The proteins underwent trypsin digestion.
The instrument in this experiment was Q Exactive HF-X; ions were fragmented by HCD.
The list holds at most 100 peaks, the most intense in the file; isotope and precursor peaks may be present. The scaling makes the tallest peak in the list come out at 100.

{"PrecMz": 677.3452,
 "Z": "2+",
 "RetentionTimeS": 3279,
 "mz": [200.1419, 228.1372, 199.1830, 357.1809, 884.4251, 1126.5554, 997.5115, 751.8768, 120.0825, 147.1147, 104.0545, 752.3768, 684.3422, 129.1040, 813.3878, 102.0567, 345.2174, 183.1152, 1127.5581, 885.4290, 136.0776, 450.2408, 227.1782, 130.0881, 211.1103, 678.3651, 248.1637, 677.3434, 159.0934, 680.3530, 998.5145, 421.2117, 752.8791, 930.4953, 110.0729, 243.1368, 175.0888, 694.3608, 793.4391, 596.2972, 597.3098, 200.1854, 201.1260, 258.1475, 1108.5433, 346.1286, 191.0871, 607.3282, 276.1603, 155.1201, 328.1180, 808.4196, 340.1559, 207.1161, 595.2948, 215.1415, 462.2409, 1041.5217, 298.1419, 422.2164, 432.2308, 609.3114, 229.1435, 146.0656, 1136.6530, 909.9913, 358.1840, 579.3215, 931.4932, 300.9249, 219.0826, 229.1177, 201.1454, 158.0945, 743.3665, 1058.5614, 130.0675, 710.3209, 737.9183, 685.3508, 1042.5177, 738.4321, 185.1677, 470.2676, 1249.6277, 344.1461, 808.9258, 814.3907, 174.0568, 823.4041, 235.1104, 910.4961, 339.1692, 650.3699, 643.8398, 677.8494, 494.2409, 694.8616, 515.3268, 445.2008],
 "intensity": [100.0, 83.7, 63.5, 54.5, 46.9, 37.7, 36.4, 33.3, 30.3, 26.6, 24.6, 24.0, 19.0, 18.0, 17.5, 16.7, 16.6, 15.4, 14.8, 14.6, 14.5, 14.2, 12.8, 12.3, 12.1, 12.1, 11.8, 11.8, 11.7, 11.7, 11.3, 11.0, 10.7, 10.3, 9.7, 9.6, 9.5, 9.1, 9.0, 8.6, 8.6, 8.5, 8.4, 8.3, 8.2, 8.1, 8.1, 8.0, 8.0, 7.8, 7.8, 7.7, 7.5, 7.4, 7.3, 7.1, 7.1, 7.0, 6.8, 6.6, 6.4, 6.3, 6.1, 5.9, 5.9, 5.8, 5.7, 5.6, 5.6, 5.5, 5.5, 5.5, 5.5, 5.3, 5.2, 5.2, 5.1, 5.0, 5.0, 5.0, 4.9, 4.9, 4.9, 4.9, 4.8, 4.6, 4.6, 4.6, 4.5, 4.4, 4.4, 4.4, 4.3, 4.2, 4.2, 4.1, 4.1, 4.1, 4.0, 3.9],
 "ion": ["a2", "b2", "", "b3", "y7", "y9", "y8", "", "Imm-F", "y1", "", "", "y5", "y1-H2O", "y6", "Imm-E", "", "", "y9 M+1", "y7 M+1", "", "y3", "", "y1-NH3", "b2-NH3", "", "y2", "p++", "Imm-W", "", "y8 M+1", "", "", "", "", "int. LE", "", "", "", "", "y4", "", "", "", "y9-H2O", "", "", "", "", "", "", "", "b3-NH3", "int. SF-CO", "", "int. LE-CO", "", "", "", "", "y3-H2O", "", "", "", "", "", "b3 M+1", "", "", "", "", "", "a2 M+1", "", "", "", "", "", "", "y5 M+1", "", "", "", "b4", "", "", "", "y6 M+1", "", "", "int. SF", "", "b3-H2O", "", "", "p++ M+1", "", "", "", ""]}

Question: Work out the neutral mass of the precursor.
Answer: Computed: 1352.676 Da. Method: (m/z − 1.00728) × 2.

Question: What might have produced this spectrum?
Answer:
#1 NLEIAESFW[Oxidation]TK (very likely)